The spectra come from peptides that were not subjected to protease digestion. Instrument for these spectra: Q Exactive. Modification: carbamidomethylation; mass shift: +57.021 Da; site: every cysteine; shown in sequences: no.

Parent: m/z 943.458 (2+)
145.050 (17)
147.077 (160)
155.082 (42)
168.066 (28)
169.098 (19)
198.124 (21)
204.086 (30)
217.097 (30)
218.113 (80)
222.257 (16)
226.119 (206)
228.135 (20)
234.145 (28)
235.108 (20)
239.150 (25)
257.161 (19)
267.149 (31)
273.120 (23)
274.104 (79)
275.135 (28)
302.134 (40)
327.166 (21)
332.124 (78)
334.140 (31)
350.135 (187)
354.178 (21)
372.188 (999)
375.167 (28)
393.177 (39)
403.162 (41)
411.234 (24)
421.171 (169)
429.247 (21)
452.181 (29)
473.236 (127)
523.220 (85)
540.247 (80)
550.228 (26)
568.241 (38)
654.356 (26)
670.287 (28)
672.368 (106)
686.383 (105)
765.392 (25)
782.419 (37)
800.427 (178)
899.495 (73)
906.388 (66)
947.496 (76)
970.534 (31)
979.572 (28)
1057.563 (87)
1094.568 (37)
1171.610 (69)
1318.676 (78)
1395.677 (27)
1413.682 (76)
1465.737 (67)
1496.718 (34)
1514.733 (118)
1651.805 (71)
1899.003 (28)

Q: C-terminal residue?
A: Q, that is, glutamine.

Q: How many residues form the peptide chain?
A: Length: 18 residues.

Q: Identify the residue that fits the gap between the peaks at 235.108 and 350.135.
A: The step is 115.027; aspartate (D) has residue mass 115.027 and matches it.

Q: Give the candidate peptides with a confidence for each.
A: FSDAFFNSAVQKATPGAQ
Conf.: 99%

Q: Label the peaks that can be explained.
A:
  147.077 y1
  218.113 y2
  275.135 y3
  372.188 y4
  473.236 y5
  672.368 y7
  800.427 y8
  899.495 y9
  970.534 y10
  1057.563 y11
  1171.610 y12
  1318.676 y13
  1465.737 y14
  1651.805 y16
  235.108 b2
  350.135 b3
  421.171 b4
  568.241 b5
  1413.682 b13
  1514.733 b14
  354.178 y4-18
  654.356 y7-18
  782.419 y8-18
  217.097 b2-18
  332.124 b3-18
  403.162 b4-18
  550.228 b5-18
  1395.677 b13-18
  1496.718 b14-18
  393.177 a4
  540.247 a5
  155.082 int PG
  226.119 int PGA
  228.135 int VQ
  257.161 int QK
  273.120 int NSA
  274.104 int SDA
  327.166 int ATPG
  334.140 int DAF
  429.247 int QKAT

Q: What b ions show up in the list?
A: b2, b3, b4, b5, b13 and b14.

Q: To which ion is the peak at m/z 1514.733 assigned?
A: m/z 1514.733 is identified as b14, representing the first 14 residues (FSDAFFNSAVQKAT), charge 1+.

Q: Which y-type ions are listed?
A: y1, y2, y3, y4, y5, y7, y8, y9, y10, y11, y12, y13, y14 and y16.

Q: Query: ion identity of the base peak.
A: m/z 372.188 is assigned as y4, that is, the last 4 residues (PGAQ), charge 1+.